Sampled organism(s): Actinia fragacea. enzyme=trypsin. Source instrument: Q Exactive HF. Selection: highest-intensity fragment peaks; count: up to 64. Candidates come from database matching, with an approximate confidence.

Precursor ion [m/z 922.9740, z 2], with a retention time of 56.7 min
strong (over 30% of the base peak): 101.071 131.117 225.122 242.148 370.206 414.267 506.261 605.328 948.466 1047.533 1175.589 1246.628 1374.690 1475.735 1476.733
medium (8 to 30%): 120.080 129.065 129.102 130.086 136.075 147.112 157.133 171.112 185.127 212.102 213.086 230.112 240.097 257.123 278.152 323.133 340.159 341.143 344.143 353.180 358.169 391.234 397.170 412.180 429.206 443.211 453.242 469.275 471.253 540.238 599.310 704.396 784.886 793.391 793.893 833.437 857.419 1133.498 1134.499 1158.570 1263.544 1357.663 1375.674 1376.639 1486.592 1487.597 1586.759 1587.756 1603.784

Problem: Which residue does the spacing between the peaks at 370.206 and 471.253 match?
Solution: Difference 101.047, in line with threonine (T) (residue mass 101.048).

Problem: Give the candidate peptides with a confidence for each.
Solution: LQQTQAQVDEVVDIMK
Estimated confidence: confident
Not ruled out: n/a

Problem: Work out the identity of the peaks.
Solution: y1+ (147.112), y2+ (278.152), y3+ (391.234), y4+ (506.261), y5+ (605.328), y6+ (704.396), y7+ (833.437), y8+ (948.466), y9+ (1047.533), y10+ (1175.589), y11+ (1246.628), y12+ (1374.690), y13+ (1475.735), y14+ (1603.784), b2+ (242.148), b3+ (370.206), b4+ (471.253), b5+ (599.310), y1-H2O+ (129.102), y1-NH3+ (130.086), y10-NH3+ (1158.570), y12-NH3+ (1357.663), y14-NH3+ (1586.759), y14-H2O++ (793.391), y15-H2O++ (857.419), b2-NH3+ (225.122), b3-NH3+ (353.180), b4-H2O+ (453.242), int. QT-H2O (212.102), int. QT (230.112), int. QQ (257.123), int. QQT-H2O (340.159), int. VDE (344.143), int. QQT (358.169), int. QTQA (429.206), int. VDEV (443.211), Imm-Q (101.071), y14-H2O++ isotope (793.893), y13+ isotope (1476.733), y14-NH3+ isotope (1587.756)

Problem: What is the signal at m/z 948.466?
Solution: What appears at m/z 948.466 is y8+, namely the last 8 residues (DEVVDIMK), charge 1+.